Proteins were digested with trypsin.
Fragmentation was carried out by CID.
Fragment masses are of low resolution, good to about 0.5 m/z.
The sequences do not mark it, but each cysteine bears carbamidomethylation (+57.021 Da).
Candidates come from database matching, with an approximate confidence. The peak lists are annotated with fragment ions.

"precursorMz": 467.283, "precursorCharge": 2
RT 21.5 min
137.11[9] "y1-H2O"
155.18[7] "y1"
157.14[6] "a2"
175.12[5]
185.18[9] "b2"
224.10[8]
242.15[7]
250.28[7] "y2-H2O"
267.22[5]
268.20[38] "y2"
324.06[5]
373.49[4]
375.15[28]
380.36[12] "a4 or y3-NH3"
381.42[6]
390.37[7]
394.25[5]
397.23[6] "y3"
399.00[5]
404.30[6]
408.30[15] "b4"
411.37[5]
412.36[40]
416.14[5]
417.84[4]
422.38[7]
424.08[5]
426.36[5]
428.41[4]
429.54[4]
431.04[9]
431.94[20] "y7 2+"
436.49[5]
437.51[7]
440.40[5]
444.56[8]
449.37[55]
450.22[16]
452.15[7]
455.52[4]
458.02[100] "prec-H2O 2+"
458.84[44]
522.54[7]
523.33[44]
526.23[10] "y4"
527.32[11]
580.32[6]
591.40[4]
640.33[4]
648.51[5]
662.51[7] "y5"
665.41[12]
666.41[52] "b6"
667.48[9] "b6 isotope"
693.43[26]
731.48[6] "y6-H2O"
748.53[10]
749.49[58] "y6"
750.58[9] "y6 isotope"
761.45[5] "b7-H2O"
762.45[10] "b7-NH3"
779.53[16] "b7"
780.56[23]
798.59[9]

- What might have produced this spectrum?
    ALSK(+8.01)EEIK(+8.01), 99%

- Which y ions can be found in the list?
  y1, y2, y3, y4, y5, y6 and y7.

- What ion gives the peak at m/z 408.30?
  Peak at m/z 408.30, assigned b4: the first 4 residues (ALSK), charge 1+.

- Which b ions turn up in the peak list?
  b2, b4, b6 and b7.

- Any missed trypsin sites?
  Missed cleavages: none.